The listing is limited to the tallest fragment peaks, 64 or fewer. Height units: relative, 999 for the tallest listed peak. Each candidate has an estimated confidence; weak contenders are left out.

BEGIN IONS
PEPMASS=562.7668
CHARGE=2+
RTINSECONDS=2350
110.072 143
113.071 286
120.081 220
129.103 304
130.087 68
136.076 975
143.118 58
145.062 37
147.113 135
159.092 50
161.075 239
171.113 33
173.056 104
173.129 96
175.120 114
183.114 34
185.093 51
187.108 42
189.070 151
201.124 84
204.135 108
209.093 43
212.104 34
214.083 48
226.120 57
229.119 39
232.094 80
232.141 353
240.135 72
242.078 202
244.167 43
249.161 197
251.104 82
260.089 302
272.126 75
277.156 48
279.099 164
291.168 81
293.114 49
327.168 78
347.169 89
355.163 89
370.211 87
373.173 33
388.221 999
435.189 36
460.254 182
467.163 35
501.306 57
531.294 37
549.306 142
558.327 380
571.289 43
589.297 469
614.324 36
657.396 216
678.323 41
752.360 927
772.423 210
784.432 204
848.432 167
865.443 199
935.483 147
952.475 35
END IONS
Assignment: DGSLYELDGR
Chance of being right: 99%
Elemental formula: C47H73N13O19 | Monoisotopic mass: 1123.5146 Da | Explained intensity: 47% | Bonds covered: 8 of 9 | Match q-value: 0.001 | Neutral mass: 1123.519 Da | Order not fixed by the main ion series: D1-G2
Identified fragments:
| m/z | ion |
|---|---|
| 136.08 | Imm-Y |
| 145.06 | a2 |
| 173.06 | b2 |
| 173.13 | int SL-CO |
| 175.12 | y1 |
| 183.11 | int SL-H2O |
| 201.12 | int SL |
| 229.12 | int LD |
| 232.09 | a3 |
| 232.14 | y2 |
| 242.08 | b3-H2O |
| 249.16 | int LY-CO |
| 260.09 | b3 |
| 277.16 | int LY |
| 293.11 | int YE |
| 347.17 | y3 |
| 355.16 | b4-H2O |
| 373.17 | b4 |
| 460.25 | y4 |
| 571.29 | y5-H2O |
| 589.30 | y5 |
| 752.36 | y6 |
| 865.44 | y7 |
| 952.48 | y8 |

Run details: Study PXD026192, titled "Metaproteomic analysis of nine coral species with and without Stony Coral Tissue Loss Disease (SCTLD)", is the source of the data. Coral skeleton with tissue was lysed in 5% SDS by brushing and tip sonication, then reduced (DTT), alkylated (CAA) and trypsin-digested on micro S-traps; label-free bottom-up LC-MS/MS on an Orbitrap Fusion Lumos. Proteolysis: trypsin. The peptides were measured on Orbitrap Fusion Lumos.